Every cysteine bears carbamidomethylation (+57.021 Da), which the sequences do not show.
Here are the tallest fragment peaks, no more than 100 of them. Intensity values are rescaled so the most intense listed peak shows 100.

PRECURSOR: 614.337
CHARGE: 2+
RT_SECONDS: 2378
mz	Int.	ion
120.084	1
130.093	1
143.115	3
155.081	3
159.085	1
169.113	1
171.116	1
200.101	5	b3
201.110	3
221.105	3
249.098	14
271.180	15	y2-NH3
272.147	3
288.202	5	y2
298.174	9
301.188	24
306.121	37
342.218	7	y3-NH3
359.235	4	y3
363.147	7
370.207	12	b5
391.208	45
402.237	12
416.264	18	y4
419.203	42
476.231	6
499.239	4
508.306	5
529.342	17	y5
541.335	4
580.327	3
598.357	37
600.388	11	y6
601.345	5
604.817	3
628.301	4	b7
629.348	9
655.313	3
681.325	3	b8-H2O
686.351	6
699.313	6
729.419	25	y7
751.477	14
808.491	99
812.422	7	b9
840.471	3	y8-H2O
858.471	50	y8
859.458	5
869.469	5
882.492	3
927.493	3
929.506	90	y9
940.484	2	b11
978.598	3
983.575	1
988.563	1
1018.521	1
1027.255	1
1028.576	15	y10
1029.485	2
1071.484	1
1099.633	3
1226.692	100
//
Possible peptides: {"AGAVAEEALGAIR": "99%"}
Formula: C52H90N16O18
Cleavages seen: 9 of 12
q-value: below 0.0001
Observed mass: 1226.659 Da
Order not shown by the fragments: A1-A3, I12-R13

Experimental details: The protease here was trypsin.